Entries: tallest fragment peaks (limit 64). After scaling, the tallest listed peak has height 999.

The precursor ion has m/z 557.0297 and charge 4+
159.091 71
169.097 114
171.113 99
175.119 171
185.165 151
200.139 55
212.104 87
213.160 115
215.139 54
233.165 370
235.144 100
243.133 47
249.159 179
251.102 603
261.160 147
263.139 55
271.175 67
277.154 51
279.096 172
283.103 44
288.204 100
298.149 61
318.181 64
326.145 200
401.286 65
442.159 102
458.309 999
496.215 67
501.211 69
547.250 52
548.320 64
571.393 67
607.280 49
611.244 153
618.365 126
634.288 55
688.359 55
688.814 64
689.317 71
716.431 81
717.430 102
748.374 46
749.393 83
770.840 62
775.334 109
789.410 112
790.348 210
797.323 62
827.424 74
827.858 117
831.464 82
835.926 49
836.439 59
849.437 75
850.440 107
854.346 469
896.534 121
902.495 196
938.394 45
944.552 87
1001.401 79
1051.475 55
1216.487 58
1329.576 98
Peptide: DYYIEEEHHIPNNIGLIR, confident, 99%
PTMs: none | Formula: C100H149N27O31 | Explained intensity: 40% | Cleavages seen: 11 of 17 | Protein match: Peptidase S1 domain-containing protein (PSYICH_LOCUS7612, A0A9P0GAG3) | Species: Psylliodes chrysocephalus | Order not shown by the fragments: D1-Y2, E5-H9, P11-N12
Ions assigned:
- 175.119: y1
- 251.102: a2
- 271.175: y2-NH3
- 279.096: b2
- 288.204: y2
- 326.145: internal-PNN
- 401.286: y3
- 442.159: b3
- 458.309: y4
- 571.393: y5
- 770.840: b12^2
- 827.424: y14-NH3^2
- 827.858: b13^2
- 835.926: y14^2
- 896.534: y8
- 1216.487: b9
- 1329.576: b10

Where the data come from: The origin of the sample is Psylliodes chrysocephalus. Conditions of this sample: material: whole body, adult females (pool of 4). Enzyme used for proteolysis: trypsin. Recorded with HCD fragmentation (instrument: Q Exactive).